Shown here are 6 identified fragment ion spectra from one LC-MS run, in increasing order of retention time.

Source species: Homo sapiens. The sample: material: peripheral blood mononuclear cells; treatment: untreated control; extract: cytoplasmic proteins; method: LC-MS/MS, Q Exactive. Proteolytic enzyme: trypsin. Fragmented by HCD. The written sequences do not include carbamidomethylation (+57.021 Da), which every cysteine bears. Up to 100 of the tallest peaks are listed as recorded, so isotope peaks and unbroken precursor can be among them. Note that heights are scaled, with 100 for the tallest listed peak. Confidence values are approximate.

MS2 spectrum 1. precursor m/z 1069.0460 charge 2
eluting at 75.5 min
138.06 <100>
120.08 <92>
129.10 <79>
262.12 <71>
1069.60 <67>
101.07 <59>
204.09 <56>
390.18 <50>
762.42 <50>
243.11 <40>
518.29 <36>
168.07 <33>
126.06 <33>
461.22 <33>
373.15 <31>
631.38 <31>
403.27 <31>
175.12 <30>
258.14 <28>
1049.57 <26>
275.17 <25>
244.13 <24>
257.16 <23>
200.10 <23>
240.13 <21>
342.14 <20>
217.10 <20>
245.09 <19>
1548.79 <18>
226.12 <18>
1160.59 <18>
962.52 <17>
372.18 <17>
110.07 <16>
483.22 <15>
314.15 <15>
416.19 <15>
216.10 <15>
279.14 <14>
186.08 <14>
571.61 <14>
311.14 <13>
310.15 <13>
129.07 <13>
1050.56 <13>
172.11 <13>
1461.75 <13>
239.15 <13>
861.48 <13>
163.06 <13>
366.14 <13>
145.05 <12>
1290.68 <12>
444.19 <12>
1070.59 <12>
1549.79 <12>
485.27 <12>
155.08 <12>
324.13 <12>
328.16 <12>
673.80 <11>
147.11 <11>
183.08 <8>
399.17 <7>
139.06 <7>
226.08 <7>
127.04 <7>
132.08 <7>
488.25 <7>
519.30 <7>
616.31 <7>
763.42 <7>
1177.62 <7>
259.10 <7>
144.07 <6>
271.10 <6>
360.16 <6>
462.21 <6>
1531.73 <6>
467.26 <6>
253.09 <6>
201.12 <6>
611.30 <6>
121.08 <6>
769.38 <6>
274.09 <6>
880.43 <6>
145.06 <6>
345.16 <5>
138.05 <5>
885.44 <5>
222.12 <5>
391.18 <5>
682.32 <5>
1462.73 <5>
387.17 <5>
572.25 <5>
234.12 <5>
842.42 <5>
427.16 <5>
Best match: FNQAQSGNIQSTVMLDKQK (90%)
Modified residues: none
Species: Homo sapiens
Residues the ladder does not order: F1-N2, G7-N8
Ion assignments:
* 120.08 = imm F
* 129.10 = y_1-18
* 262.12 = b_2
* 101.07 = imm Q
* 390.18 = b_3
* 762.42 = y_6
* 518.29 = y_4
* 461.22 = b_4
* 373.15 = b_3-17
* 631.38 = y_5
* 403.27 = y_3
* 258.14 = y_2-17
* 1049.57 = y_9
* 275.17 = y_2
* 257.16 = y_2-18
* 245.09 = b_2-17
* 1548.79 = y_14
* 1160.59 = y_10-17
* 962.52 = y_8
* 372.18 = DKQ internal
* 314.15 = NQA internal
* 1461.75 = y_13
* 861.48 = y_7
* 1290.68 = y_11
* 444.19 = b_4-17
* 1549.79 = y_14 iso1
* 485.27 = LDKQ internal
* 328.16 = QAQ internal
* 147.11 = y_1
* 488.25 = MLDK internal
* 519.30 = y_4 iso1
* 763.42 = y_6 iso1
* 1177.62 = y_10
* 259.10 = SGN internal
* 360.16 = MLD internal
* 121.08 = imm F iso1
* 391.18 = b_3 iso1
* 572.25 = b_5-17
* 234.12 = a_2

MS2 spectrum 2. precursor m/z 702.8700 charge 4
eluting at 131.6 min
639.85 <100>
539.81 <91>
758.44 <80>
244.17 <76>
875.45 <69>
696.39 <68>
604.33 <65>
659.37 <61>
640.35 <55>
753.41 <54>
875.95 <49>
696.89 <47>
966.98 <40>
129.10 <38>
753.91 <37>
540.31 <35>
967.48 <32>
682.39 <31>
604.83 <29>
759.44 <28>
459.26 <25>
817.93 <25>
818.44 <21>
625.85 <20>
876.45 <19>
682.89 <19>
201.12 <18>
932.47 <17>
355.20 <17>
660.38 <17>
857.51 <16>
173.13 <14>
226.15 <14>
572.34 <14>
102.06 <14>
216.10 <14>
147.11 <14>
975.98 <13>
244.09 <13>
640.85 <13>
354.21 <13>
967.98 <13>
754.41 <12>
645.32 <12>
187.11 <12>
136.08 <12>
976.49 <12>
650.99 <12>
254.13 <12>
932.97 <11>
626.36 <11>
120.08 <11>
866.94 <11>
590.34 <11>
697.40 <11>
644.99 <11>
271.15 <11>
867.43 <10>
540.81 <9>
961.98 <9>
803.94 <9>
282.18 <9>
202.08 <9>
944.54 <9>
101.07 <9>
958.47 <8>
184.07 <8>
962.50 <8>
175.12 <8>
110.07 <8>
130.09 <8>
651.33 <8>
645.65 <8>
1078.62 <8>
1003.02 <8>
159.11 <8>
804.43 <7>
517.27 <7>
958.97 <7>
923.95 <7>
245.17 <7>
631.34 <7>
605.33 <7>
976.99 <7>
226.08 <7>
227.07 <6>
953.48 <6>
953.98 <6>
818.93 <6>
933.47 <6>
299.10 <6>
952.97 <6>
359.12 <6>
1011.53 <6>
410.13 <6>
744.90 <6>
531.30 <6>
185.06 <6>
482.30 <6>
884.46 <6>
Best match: NRPNRLIVDEAINEDNSVVSLSQPK as its M+1 isotope (90%)
Modified residues: none
Species: Homo sapiens
Residues the ladder does not order: N1-R2, P3-V8, S22-Q23
Ion assignments:
* 639.85 = b_11^2
* 539.81 = b_9^2
* 758.44 = y_7
* 244.17 = y_2
* 875.45 = b_15^2
* 696.39 = b_12^2
* 604.33 = b_10^2
* 659.37 = y_6
* 640.35 = b_11^2 iso1
* 753.41 = b_13^2
* 875.95 = b_15^2 iso1
* 696.89 = b_12^2 iso1
* 966.98 = b_17-18^2
* 129.10 = y_1-18
* 753.91 = b_13^2 iso1
* 540.31 = b_9^2 iso1
* 967.48 = b_17-18^2 iso1
* 604.83 = b_10^2 iso1
* 759.44 = y_7 iso1
* 459.26 = y_4
* 817.93 = b_14^2
* 818.44 = b_14^2 iso1
* 876.45 = b_15^2 iso2
* 201.12 = SL internal
* 932.47 = b_16^2
* 355.20 = y_3-17
* 660.38 = y_6 iso1
* 857.51 = y_8
* 173.13 = SL-28 internal
* 226.15 = y_2-18
* 572.34 = y_5
* 102.06 = imm E
* 216.10 = SQ internal
* 147.11 = y_1
* 975.98 = b_17^2
* 244.09 = NE internal
* 640.85 = b_11^2 iso2
* 354.21 = y_3-18
* 967.98 = b_17-18^2 iso2
* 754.41 = b_13^2 iso2
* 187.11 = SV internal
* 976.49 = b_17^2 iso1
* 650.99 = b_17^3
* 254.13 = b_2-17
* 932.97 = b_16^2 iso1
* 866.94 = b_15-17^2
* 697.40 = b_12^2 iso2
* 271.15 = b_2
* 540.81 = b_9^2 iso2
* 202.08 = NS internal
* 944.54 = y_9
* 101.07 = imm Q
* 184.07 = NS-18 internal
* 130.09 = y_1-17
* 651.33 = b_17^3 iso1
* 1078.62 = b_9
* 159.11 = SV-28 internal
* 923.95 = b_16-17^2
* 245.17 = y_2 iso1
* 631.34 = b_11-17^2
* 605.33 = b_10^2 iso2
* 976.99 = b_17^2 iso2
* 226.08 = NE-18 internal
* 818.93 = b_14^2 iso2
* 933.47 = b_16^2 iso2
* 359.12 = NED internal
* 744.90 = b_13-17^2
* 531.30 = b_9-17^2
* 482.30 = b_8^2

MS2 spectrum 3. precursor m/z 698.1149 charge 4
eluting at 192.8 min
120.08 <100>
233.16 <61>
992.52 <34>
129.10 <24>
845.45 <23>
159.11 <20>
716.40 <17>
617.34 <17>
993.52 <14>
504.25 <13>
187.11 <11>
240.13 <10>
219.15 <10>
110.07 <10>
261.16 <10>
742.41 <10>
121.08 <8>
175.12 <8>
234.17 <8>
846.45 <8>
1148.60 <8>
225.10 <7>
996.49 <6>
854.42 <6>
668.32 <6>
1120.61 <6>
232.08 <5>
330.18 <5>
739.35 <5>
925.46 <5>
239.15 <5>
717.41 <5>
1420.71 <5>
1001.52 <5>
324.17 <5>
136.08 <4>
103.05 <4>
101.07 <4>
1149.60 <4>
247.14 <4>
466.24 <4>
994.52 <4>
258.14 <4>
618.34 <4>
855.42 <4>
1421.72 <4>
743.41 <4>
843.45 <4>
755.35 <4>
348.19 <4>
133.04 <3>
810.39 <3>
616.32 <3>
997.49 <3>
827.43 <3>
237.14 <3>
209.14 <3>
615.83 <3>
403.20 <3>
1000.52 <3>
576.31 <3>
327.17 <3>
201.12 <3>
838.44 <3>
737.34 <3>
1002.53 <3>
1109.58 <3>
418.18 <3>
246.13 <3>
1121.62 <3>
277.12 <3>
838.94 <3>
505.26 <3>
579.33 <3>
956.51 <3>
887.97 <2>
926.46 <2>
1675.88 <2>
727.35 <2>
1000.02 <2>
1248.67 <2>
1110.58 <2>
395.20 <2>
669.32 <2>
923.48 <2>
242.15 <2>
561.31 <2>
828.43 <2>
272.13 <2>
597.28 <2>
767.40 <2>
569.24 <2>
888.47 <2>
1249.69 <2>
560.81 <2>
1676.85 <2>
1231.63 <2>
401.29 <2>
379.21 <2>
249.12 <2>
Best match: FISVACISHVAAIGDQKFEVITNNR (99%)
Modified residues: only the fixed ones
Species: Homo sapiens
Residues the ladder does not order: F1-I2, V4-I7, G14-D15
Ion assignments:
* 120.08 = imm F
* 233.16 = a_2
* 992.52 = y_8
* 845.45 = y_7
* 159.11 = SV-28 internal
* 716.40 = y_6
* 617.34 = y_5
* 993.52 = y_8 iso1
* 504.25 = y_4
* 187.11 = SV internal
* 240.13 = SVA-18 internal
* 110.07 = imm H
* 261.16 = b_2
* 121.08 = imm F iso1
* 175.12 = y_1
* 234.17 = a_2 iso1
* 846.45 = y_7 iso1
* 225.10 = SH internal
* 1120.61 = y_9
* 232.08 = AC internal
* 330.18 = b_3-18
* 717.41 = y_6 iso1
* 1420.71 = y_12
* 324.17 = SHV internal
* 101.07 = imm Q
* 994.52 = y_8 iso2
* 258.14 = SVA internal
* 618.34 = y_5 iso1
* 1421.72 = y_12 iso1
* 348.19 = b_3
* 133.04 = imm C(cam)
* 616.32 = y_10-17^2
* 827.43 = y_7-18
* 237.14 = HV internal
* 209.14 = HV-28 internal
* 615.83 = y_10-18^2
* 403.20 = y_3
* 1000.52 = y_18^2 iso1
* 201.12 = IS internal
* 838.44 = y_15^2
* 418.18 = SVAC internal
* 1121.62 = y_9 iso1
* 277.12 = FE internal
* 838.94 = y_15^2 iso1
* 505.26 = y_4 iso1
* 956.51 = y_17^2
* 887.97 = y_16^2
* 1675.88 = y_15
* 1000.02 = y_18^2
* 1248.67 = y_10
* 395.20 = SHVA internal
* 242.15 = VAA internal
* 828.43 = y_7-18 iso1
* 272.13 = y_2-17
* 767.40 = y_13^2
* 888.47 = y_16^2 iso1
* 560.81 = y_9^2
* 1231.63 = y_10-17
* 379.21 = HVAA internal
* 249.12 = FE-28 internal

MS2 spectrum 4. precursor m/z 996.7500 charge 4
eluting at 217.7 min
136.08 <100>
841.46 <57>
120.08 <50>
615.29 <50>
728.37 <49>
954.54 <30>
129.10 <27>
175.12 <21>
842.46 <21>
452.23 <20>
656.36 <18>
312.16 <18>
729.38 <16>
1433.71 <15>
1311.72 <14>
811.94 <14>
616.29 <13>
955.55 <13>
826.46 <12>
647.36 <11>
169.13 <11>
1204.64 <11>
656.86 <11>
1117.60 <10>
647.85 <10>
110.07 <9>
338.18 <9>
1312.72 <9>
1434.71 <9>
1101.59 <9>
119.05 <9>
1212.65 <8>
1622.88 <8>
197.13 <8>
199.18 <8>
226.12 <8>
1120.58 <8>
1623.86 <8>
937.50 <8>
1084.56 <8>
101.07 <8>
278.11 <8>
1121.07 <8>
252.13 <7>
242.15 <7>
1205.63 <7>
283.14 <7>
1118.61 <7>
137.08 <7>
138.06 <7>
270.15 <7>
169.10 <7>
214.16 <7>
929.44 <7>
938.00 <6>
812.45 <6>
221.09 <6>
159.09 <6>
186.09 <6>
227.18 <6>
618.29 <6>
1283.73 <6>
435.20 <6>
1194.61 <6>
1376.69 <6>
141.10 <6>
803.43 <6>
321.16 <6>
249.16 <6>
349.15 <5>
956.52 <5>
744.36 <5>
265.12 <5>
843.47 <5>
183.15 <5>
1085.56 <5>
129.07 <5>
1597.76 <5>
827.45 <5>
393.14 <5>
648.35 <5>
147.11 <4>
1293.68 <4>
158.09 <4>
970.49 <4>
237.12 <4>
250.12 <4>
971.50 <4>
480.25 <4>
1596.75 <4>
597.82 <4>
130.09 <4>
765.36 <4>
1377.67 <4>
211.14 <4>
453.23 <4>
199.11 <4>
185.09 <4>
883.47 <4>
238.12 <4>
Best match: QIWRIEGSNKVPVDPATYGQFYGGDSYIILYNYR as its M+1 isotope (90%)
Modified residues: none
Species: Homo sapiens
Residues the ladder does not order: Q1-I2, W3-E6, G7-N9, P12-D14, P15-Q20, F21-Y22, G24-D25
Ion assignments:
* 136.08 = imm Y
* 841.46 = y_6
* 120.08 = imm F
* 615.29 = y_4
* 728.37 = y_5
* 954.54 = y_7
* 175.12 = y_1
* 842.46 = y_6 iso1
* 452.23 = y_3
* 656.36 = b_11^2
* 312.16 = PVD internal
* 729.38 = y_5 iso1
* 1433.71 = y_12
* 1311.72 = b_11
* 811.94 = b_14^2
* 616.29 = y_4 iso1
* 955.55 = y_7 iso1
* 826.46 = b_6
* 647.36 = b_11-18^2
* 169.13 = VP-28 internal
* 1204.64 = y_9
* 656.86 = b_11^2 iso1
* 1117.60 = y_8
* 338.18 = y_2
* 1312.72 = b_11 iso1
* 1434.71 = y_12 iso1
* 1212.65 = b_10
* 1622.88 = b_14
* 197.13 = VP internal
* 199.18 = II-28 internal
* 1120.58 = b_20^2
* 1084.56 = b_9
* 101.07 = a_1
* 278.11 = YN internal
* 1121.07 = b_20^2 iso1
* 252.13 = PAT-18 internal
* 242.15 = b_2
* 1118.61 = y_8 iso1
* 137.08 = imm Y iso1
* 270.15 = PAT internal
* 169.10 = PA internal
* 214.16 = a_2
* 221.09 = YG internal
* 159.09 = imm W
* 186.09 = GQ internal
* 227.18 = II internal
* 618.29 = PATYGQ internal
* 1283.73 = a_11
* 435.20 = y_3-17
* 1376.69 = y_11
* 141.10 = PA-28 internal
* 803.43 = b_14-17^2
* 321.16 = y_2-17
* 349.15 = YGQ internal
* 265.12 = TY internal
* 843.47 = y_6 iso2
* 1085.56 = b_9 iso1
* 393.14 = YGGD internal
* 158.09 = y_1-17
* 237.12 = TY-28 internal
* 250.12 = YN-28 internal
* 480.25 = PVDPA internal
* 597.82 = b_10-18^2
* 1377.67 = y_24-17^2
* 453.23 = y_3 iso1

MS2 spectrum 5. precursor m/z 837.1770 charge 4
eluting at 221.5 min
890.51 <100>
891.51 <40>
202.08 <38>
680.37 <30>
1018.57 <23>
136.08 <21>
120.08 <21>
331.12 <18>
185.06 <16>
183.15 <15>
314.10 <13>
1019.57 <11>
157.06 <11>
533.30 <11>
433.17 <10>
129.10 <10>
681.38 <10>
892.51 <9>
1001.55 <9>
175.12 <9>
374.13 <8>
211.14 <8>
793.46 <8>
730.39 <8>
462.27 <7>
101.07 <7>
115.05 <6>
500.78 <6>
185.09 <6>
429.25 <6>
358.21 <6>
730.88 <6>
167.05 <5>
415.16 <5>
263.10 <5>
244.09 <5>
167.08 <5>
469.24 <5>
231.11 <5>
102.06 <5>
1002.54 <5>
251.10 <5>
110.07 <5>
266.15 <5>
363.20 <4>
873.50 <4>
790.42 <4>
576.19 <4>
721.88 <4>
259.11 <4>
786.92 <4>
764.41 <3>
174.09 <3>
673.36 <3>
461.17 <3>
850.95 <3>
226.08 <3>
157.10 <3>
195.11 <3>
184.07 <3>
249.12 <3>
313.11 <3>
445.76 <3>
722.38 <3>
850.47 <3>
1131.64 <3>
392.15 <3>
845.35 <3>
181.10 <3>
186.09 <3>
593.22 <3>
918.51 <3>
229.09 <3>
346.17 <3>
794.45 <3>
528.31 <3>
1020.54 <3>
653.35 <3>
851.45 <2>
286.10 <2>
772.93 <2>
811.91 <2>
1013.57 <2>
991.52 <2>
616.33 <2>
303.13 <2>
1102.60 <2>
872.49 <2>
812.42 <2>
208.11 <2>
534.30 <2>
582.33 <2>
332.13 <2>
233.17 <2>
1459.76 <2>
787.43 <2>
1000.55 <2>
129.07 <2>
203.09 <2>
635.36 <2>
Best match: SNEFDYPSVGQLAHKLAENNIQPIFAVTSR (90%)
Modified residues: none
Species: Homo sapiens
Residues the ladder does not order: S1-N2, F4-D5, Y6-I21, T28-S29
Ion assignments:
* 890.51 = y_8
* 891.51 = y_8 iso1
* 202.08 = b_2
* 680.37 = y_6
* 1018.57 = y_9
* 136.08 = imm Y
* 120.08 = imm F
* 331.12 = b_3
* 185.06 = b_2-17
* 183.15 = PI-28 internal
* 314.10 = b_3-17
* 1019.57 = y_9 iso1
* 533.30 = y_5
* 129.10 = VG-28 internal
* 681.38 = y_6 iso1
* 892.51 = y_8 iso2
* 1001.55 = y_9-17
* 175.12 = y_1
* 374.13 = EFD-18 internal
* 211.14 = PI internal
* 793.46 = y_7
* 462.27 = y_4
* 101.07 = imm Q
* 500.78 = y_9-18^2
* 185.09 = PS internal
* 429.25 = PIFA internal
* 358.21 = PIF internal
* 263.10 = FD internal
* 244.09 = NE internal
* 167.08 = PS-18 internal
* 469.24 = PSVGQ internal
* 102.06 = imm E
* 110.07 = imm H
* 363.20 = y_3
* 576.19 = b_5-17
* 174.09 = a_2
* 461.17 = b_4-17
* 226.08 = NE-18 internal
* 157.10 = VG internal
* 184.07 = b_2-18
* 313.11 = b_3-18
* 445.76 = y_8^2
* 392.15 = EFD internal
* 186.09 = GQ internal
* 593.22 = b_5
* 229.09 = NN internal
* 346.17 = y_3-17
* 528.31 = PIFAV internal
* 303.13 = a_3
* 872.49 = y_8-18
* 582.33 = PSVGQL internal
* 332.13 = b_3 iso1
* 1000.55 = y_9-18
* 203.09 = b_2 iso1

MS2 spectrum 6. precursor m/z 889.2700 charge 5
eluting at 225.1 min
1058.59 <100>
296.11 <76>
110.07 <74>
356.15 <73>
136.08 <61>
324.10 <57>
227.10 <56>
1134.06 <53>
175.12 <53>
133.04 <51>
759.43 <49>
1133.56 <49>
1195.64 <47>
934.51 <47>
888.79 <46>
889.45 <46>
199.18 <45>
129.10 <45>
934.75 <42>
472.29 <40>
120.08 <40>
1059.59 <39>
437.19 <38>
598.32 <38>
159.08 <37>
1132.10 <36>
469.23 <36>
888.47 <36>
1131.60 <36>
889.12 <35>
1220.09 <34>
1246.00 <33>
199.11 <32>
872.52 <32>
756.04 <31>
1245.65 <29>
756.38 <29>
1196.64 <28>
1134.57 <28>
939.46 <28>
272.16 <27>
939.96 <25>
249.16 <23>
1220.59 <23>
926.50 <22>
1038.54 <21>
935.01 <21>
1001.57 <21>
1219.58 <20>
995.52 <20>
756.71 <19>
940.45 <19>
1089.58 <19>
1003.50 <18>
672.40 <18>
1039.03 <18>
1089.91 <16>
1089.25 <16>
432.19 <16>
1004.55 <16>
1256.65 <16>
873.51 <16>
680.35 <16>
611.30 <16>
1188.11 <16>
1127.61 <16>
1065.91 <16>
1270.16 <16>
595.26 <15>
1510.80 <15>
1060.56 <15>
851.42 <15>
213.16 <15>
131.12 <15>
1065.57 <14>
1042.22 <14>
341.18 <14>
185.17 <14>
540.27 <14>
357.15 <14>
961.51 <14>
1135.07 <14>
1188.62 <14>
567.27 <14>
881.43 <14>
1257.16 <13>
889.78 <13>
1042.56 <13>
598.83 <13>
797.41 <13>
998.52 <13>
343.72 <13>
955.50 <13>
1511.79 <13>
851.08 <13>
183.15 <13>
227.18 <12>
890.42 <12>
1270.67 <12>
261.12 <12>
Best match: TGLCYLPEELAALQKLEHLSVSHNNLTTLHGELSSLPSLR as its M+1 isotope (90%)
Modified residues: only the fixed ones
Species: Homo sapiens
Residues the ladder does not order: T1-G2, L6-L10, A12-Q14, K15-E17, S20-V21, S22-H23, N24-L26, T27-L29, S35-L36, P37-L39
Ion assignments:
* 1058.59 = y_10
* 110.07 = imm H
* 356.15 = PEE internal
* 136.08 = imm Y
* 175.12 = y_1
* 133.04 = imm C(cam)
* 759.43 = y_7
* 1195.64 = y_11
* 472.29 = y_4
* 1059.59 = y_10 iso1
* 437.19 = LCY internal
* 598.32 = y_11^2
* 159.08 = b_2
* 1132.10 = y_21^2 iso1
* 469.23 = LPEE internal
* 1131.60 = y_21^2
* 872.52 = y_8
* 1196.64 = y_11 iso1
* 272.16 = b_3
* 926.50 = y_17^2
* 1038.54 = y_19^2
* 1001.57 = y_9
* 1089.58 = y_30^3 iso1
* 672.40 = y_6
* 1089.91 = y_30^3 iso2
* 1089.25 = y_30^3
* 432.19 = b_4
* 1256.65 = y_23^2
* 611.30 = PEELAA internal
* 1188.11 = y_22^2
* 1065.91 = y_29^3 iso1
* 595.26 = b_5
* 1510.80 = y_14
* 1065.57 = y_29^3
* 540.27 = PEELA internal
* 357.15 = PEE internal iso1
* 961.51 = y_26^3
* 1188.62 = y_22^2 iso1
* 1257.16 = y_23^2 iso1
* 598.83 = y_11^2 iso1
* 1511.79 = y_14 iso1